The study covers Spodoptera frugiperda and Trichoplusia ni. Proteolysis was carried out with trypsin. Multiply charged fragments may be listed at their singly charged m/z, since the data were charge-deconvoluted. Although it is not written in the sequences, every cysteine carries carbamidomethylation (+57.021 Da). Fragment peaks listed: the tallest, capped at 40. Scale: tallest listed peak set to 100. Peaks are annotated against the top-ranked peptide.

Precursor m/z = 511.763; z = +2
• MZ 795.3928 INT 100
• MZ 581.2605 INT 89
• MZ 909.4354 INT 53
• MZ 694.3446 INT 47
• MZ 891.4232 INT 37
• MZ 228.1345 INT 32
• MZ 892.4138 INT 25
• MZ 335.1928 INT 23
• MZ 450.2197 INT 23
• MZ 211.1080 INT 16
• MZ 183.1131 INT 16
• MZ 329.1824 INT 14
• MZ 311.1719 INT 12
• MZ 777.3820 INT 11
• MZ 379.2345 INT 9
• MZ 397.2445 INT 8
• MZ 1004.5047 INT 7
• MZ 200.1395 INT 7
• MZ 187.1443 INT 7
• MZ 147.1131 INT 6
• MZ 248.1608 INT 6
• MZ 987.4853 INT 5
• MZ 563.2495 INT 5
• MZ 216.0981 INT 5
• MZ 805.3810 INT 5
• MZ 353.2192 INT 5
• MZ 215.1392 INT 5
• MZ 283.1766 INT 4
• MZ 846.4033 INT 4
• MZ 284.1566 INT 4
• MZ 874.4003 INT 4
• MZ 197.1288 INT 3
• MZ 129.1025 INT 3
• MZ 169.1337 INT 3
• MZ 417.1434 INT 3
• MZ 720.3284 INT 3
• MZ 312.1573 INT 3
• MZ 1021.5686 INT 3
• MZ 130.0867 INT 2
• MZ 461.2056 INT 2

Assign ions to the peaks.
147.1131 is y1, 248.1608 is y2, 335.1928 is y3, 450.2197 is y4, 581.2605 is y5, 694.3446 is y6, 795.3928 is y7, 909.4354 is y8, 228.1345 is b2, 329.1824 is b3, 129.1025 is y1-H2O, 130.0867 is y1-NH3, 563.2495 is y5-H2O, 777.3820 is y7-H2O, 891.4232 is y8-H2O, 892.4138 is y8-NH3, 211.1080 is b2-NH3, 311.1719 is b3-H2O, 312.1573 is b3-NH3, 200.1395 is a2, 187.1443 is int(TI-CO), 197.1288 is int(TI-H2O), 215.1392 is int(TI), 216.0981 is int(NT), 461.2056 is int(TIMD)

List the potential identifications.
LNTIMDSTK
Chance of being right: 0.99

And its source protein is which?
ABC-type glutathione-S-conjugate transporter (LOC118265427, A0A9R0CYZ4, Spodoptera frugiperda), residues 1471 to 1479; the same sequence is also encoded elsewhere (other genes: 4).